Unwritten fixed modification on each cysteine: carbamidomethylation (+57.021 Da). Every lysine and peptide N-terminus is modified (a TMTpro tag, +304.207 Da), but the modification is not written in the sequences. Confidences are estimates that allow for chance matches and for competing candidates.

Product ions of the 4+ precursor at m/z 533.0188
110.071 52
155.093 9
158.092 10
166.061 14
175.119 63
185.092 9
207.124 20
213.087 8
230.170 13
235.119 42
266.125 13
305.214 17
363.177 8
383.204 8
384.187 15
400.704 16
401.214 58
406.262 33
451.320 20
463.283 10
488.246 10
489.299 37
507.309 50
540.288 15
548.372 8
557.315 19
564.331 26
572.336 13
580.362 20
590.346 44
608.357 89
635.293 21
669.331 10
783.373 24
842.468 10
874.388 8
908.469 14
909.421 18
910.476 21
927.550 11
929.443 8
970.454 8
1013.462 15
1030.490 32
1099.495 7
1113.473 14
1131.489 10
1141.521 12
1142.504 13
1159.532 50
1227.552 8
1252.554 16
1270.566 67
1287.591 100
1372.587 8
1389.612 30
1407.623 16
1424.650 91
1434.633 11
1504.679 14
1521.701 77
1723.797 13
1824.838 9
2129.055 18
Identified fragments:
1287.591	y10
1424.650	y11
608.357	b3
1521.701	y12
1270.566	y10-NH3
175.119	y1
401.214	y3
110.071	imm H
1159.532	y9
507.309	b2
590.346	b3-H2O
235.119	internal PH
489.299	b2-H2O
406.262	b1
1030.490	y8
783.373	y6-NH3
635.293	y10-H2O++
207.124	internal PH-CO
580.362	a3
557.315	y4
2129.055	prec
305.214	intact tag
400.704	y6++
1407.623	y11-NH3
384.187	y3-NH3
540.288	y4-NH3
1013.462	y8-NH3
1504.679	y12-NH3
1723.797	y14
1142.504	y9-NH3
266.125	internal HQ
1141.521	y9-H2O
842.468	b5
669.331	y5-NH3
158.092	y1-NH3
383.204	y3-H2O
363.177	internal PHQ
929.443	y7
Candidate peptides: {"TTTPHQETENERPER": "very strong"}
Chemical formula: C81[13C]7H142N26[15N]2O33
Monoisotopic mass: 2128.0470 Da
Precursor mass error: -0.4 ppm
Bond coverage: 12 of 14
Residues the ladder does not order: N10-E11, P13-E14

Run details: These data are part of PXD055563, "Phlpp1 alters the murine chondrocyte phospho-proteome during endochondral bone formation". Origin (species): Mus musculus. Experimental condition: material: chondrocytes; extract: total protein (unenriched); fraction: 09. Peptides were generated by digestion with trypsin. Spectra from Orbitrap Fusion Lumos.